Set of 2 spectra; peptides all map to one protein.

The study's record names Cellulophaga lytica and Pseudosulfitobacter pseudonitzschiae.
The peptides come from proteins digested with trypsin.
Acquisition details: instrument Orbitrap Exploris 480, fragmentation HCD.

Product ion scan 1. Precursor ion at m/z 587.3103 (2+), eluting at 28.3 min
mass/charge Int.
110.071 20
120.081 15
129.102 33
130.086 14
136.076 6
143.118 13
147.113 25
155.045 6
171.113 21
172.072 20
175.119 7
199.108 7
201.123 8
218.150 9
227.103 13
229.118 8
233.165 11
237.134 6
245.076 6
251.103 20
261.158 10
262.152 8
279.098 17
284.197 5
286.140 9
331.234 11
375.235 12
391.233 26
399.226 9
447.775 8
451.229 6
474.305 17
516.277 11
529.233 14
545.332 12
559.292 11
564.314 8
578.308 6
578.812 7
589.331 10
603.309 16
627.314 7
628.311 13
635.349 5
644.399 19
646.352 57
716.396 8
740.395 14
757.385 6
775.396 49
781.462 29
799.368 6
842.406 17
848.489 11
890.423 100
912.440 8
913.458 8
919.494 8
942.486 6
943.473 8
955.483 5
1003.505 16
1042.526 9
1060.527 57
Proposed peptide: LGLDEGDVLSR
Confidence: 0.99
Other possibilities: nothing close
Peak assignments:
  890.42 y8
  646.35 y6
  1060.53 y10
  775.40 y7
  171.11 b2
  474.31 y4
  1003.51 y9
  143.12 a2
  375.24 y3
  589.33 y5
  399.23 b4
  286.14 internal-GLD
  1042.53 y10-H2O
  229.12 internal-LD
  201.12 internal-LS
  262.15 y2
  578.81 precursor-H2O^2 iso1
  175.12 y1
  578.31 precursor-H2O^2
  245.08 internal-DE
  757.39 y7-H2O
  284.20 b3

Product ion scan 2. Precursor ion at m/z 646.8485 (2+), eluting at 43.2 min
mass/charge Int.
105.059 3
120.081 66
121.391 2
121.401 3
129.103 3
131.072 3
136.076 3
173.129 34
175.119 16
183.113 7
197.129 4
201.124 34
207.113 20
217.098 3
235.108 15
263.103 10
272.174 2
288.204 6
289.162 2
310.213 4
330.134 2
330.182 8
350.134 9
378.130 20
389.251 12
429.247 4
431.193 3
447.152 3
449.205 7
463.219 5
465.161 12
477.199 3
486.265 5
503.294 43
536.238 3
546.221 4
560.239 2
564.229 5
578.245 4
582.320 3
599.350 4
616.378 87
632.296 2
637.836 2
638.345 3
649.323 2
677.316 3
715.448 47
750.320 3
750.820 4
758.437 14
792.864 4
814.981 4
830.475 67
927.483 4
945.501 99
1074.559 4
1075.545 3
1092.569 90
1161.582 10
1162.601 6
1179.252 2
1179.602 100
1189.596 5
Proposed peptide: ISFDDVLNTIR
Confidence: 0.99
Other possibilities: nothing close
Peak assignments:
  1179.60 y10
  945.50 y8
  1092.57 y9
  616.38 y5
  830.48 y7
  120.08 imm F
  715.45 y6
  503.29 y4
  201.12 b2
  173.13 a2
  207.11 internal-SF-CO
  378.13 internal-FDD
  175.12 y1
  235.11 internal-SF
  389.25 y3
  465.16 internal-SFDD
  1161.58 y10-H2O
  263.10 internal-FD
  350.13 internal-SFD
  330.18 b3-H2O
  183.11 b2-H2O
  288.20 y2
  463.22 b4
  486.27 y4-NH3
  1074.56 y9-H2O
  599.35 y5-NH3
  578.25 b5
  927.48 y8-H2O
  677.32 b6
  217.10 internal-SF-H2O
  1075.55 y9-NH3
  477.20 internal-FDDV
  560.24 b5-H2O
  649.32 a6
  637.84 precursor-H2O^2

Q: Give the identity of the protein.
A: Acriflavin resistance protein (Celly_1678, F0RAU6, Cellulophaga lytica).

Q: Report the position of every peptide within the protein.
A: ISFDDVLNTIR (213-223), LGLDEGDVLSR (1041-1051).

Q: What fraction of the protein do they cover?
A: Coverage 2% (22/1160 residues).